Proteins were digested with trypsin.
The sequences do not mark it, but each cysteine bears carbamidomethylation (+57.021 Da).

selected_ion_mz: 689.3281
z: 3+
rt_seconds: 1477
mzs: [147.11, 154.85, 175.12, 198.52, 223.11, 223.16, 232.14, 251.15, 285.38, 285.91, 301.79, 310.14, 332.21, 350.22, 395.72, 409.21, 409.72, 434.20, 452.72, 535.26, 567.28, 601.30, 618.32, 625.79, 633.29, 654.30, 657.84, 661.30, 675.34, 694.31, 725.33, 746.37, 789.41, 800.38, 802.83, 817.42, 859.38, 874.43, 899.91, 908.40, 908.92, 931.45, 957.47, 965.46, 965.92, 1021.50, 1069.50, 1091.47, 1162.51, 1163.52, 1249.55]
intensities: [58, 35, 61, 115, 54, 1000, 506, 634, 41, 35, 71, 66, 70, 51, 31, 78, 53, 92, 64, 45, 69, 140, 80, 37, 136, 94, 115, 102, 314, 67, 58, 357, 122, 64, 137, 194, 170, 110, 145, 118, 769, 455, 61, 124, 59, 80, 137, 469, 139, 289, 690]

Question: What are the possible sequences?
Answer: HIVLCGHSACGGAAGALSDGR (confidence 0.99)

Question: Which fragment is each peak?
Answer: y1+ = 175.12 | a2+ = 223.16 | y2+ = 232.14 | b2+ = 251.15 | b3-H2O+ = 332.21 | b3+ = 350.22 | b7++ = 409.21 | y4+ = 434.20 | b8++ = 452.72 | y6-NH3+ = 601.30 | y6+ = 618.32 | y7+ = 675.34 | y8+ = 746.37 | a7+ = 789.41 | y9-NH3+ = 800.38 | b7+ = 817.42 | y10+ = 874.43 | y19-NH3++ = 899.91 | y19++ = 908.40 | b19-H2O++ = 908.92 | y11+ = 931.45 | b9-H2O+ = 957.47 | y12+ = 1091.47 | y13+ = 1162.51 | b12+ = 1249.55

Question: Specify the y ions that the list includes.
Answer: y1, y2, y4, y6, y7, y8, y10, y11, y12, y13 and y19.